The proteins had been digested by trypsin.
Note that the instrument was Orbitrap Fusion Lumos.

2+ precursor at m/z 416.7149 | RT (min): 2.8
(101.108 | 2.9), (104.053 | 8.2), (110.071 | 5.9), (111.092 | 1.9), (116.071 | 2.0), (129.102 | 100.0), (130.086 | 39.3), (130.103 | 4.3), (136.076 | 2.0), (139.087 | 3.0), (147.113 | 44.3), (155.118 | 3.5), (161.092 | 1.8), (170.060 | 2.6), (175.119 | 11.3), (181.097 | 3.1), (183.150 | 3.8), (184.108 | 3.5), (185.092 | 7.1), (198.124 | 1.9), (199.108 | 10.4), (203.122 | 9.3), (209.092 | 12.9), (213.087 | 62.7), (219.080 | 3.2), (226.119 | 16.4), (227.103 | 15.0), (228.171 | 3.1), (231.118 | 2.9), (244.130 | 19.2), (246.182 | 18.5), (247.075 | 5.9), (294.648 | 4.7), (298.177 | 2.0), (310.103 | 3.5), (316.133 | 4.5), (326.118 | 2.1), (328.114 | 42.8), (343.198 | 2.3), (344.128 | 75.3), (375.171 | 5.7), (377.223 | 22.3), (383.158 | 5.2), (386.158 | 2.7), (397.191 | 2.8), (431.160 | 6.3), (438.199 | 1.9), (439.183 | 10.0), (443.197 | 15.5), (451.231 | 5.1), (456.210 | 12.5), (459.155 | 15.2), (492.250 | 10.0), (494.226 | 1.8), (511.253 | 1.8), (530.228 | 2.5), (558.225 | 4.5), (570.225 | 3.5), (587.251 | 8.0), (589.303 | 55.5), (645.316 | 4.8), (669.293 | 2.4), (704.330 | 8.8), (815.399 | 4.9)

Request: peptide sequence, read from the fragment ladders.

The neutral mass of the precursor (m/z 416.7149, 2+) is 831.415 Da.

Here is the y series, read from the C-terminus and starting from water plus a proton (19.018):
y1 147.113: +128.095 = K
y2 246.182: +99.069 = V
y3 377.223: +131.041 = M
y4 492.250: +115.027 = D
y5 589.303: +97.053 = P
y6 704.330: +115.027 = D
Between the last y ion and the whole peptide (MH+): 128.09 = K

b series (read from the N-terminus; start 1.007, a proton):
b2 244.130: +243.123 = a gap consistent with D + K, or R + S
b4 456.210: +212.080 = a gap consistent with D + P
b5 587.251: +131.041 = M
The whole peptide (MH+ - H2O) lies 227.16 above the last b ion, matching a gap consistent with K + V

The peptide matched here is KDPDMVK; its mass is calculated as 831.416 Da.

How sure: 99%
Fragment annotation: [(101.11, "a1"), (104.05, "immonium M"), (129.10, "y1-H2O"), (130.09, "y1-NH3"), (147.11, "y1"), (226.12, "b2-H2O"), (227.10, "b2-NH3"), (228.17, "y2-H2O"), (244.13, "b2"), (246.18, "y2"), (328.11, "internal DPD"), (344.13, "internal PDM"), (377.22, "y3"), (438.20, "b4-H2O"), (439.18, "b4-NH3"), (443.20, "internal PDMV"), (456.21, "b4"), (459.16, "internal DPDM"), (492.25, "y4"), (570.23, "b5-NH3"), (587.25, "b5"), (589.30, "y5"), (669.29, "b6-NH3"), (704.33, "y6")]